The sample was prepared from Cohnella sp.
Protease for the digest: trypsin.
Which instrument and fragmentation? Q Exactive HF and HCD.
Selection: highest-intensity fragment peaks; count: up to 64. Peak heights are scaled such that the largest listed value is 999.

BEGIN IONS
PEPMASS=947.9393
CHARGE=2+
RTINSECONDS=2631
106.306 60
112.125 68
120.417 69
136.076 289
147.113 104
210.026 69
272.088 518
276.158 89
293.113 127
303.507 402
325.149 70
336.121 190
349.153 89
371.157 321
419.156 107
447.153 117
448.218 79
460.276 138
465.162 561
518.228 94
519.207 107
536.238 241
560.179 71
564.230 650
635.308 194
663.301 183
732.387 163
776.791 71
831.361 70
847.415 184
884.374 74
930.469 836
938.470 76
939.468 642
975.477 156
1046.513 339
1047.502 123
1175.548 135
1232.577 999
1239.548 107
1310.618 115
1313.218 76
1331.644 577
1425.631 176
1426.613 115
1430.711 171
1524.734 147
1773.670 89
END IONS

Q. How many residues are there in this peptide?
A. A total of 18 residues.

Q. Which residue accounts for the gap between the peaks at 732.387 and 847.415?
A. The interval measures 115.028 and matches aspartate (D), residue mass 115.027.

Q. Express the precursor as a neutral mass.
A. Neutral mass: 1893.864 Da; formula: (m/z − 1.00728) × 2.

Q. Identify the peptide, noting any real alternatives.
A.
1. N[Deamidated]GYEVVGEAQDGSQAIEK (almost certain)

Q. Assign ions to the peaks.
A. Y immonium 136.076, y1 147.113, y2 276.158, YE internal 293.113, b3 336.121, b4-18 447.153, y4 460.276, b4 465.162, a5 536.238, b5 564.230, a6 635.308, b6 663.301, y7 732.387, y8 847.415, y9 975.477, y10 1046.513, y11 1175.548, y12 1232.577, y13 1331.644, y14 1430.711

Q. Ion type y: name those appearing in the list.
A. y1, y2, y4, y7, y8, y9, y10, y11, y12, y13 and y14.

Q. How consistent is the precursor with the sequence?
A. Calculation gives m/z 947.9369, hence an error of +2.5 ppm.